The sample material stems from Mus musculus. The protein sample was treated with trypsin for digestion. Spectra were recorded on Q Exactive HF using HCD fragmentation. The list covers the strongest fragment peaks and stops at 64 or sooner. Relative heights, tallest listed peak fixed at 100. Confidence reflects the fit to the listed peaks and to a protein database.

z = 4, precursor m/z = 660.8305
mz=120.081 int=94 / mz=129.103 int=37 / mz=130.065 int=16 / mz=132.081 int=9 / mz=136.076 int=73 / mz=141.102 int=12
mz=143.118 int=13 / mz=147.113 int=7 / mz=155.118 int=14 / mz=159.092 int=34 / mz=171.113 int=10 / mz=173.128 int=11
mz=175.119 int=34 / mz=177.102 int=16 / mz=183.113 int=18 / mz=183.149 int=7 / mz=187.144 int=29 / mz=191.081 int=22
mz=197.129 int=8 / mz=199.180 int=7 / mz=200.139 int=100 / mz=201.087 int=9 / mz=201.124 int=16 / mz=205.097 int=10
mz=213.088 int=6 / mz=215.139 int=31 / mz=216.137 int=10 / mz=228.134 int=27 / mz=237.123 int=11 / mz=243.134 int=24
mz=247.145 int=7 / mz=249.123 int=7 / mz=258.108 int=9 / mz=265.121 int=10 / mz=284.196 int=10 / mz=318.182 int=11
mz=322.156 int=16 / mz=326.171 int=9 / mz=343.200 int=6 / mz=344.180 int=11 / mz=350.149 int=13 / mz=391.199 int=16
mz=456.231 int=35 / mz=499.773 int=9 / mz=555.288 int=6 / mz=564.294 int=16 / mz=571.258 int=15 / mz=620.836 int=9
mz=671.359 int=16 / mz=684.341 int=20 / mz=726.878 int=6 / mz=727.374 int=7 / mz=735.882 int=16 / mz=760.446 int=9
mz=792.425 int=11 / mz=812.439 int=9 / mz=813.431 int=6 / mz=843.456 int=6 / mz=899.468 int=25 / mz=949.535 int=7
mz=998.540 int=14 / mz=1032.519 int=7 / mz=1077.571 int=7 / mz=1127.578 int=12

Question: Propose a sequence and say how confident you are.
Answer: NIYWTDYTLETIEVSKIDGSHR (prob. 99%)

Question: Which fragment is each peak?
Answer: 136.08: Imm-Y, 159.09: Imm-W, 175.12: y1, 187.14: int. TL-CO, 197.13: int. TL-H2O, 200.14: a2, 215.14: int. TL, 228.13: b2, 237.12: int. YT-CO, 243.13: int. LE, 265.12: int. YT, 322.16: int. YW-CO, 326.17: int. TLE-H2O, 344.18: int. TLE, 350.15: int. YW, 391.20: b3, 456.23: y4, 499.77: y9(2+), 555.29: y10-H2O(2+), 564.29: y10(2+), 571.26: y5, 620.84: y11(2+), 671.36: y12(2+), 684.34: y6, 726.88: y13-H2O(2+), 727.37: y13-NH3(2+), 735.88: y13(2+), 792.43: y14(2+), 812.44: y7, 899.47: y8, 998.54: y9, 1032.52: y18(2+), 1127.58: y10